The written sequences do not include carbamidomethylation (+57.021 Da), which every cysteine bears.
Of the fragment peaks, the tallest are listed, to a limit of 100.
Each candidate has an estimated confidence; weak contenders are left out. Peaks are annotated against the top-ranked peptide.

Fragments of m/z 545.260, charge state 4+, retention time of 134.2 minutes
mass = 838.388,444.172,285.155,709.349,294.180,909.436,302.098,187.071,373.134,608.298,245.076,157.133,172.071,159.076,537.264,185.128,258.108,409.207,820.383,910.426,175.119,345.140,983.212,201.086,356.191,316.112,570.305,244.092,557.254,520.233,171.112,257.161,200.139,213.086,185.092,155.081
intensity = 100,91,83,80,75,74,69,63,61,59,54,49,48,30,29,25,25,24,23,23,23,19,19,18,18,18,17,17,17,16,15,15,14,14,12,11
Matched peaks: y(7) (838.388), b(5) (444.172), internal LGN (285.155), y(6) (709.349), y(2) (294.180), y(8) (909.436), b(3) (302.098), b(2) (187.071), b(4) (373.134), y(5) (608.298), internal DE (245.076), internal AI-28 (157.133), internal GN (172.071), a(2) (159.076), y(4) (537.264), internal AI (185.128), internal DAA (258.108), y(3) (409.207), y(7)-18 (820.383), a(4) (345.140), internal EA (201.086), internal ALGN (356.191), internal DEA (316.112), internal QD (244.092), b(6) (557.254), internal LG (171.112)
Top candidate: ADDAAIDEALGNLAETAQDFK - 99%
Mods: none
Matched intensity: 88%
Cleavages seen: 12 of 20
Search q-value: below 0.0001
Species: Ruegeria pomeroyi
Order taken from the database: A1-D2, D7-L13, F20-K21

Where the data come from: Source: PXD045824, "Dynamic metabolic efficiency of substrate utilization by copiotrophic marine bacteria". The study's record names Alteromonas macleodii and Ruegeria pomeroyi DSS-3. Conditions of this sample: strain: DSS-3; material: cells; medium: acetate. Proteins were subjected to digestion with trypsin. Recorded on Orbitrap Fusion.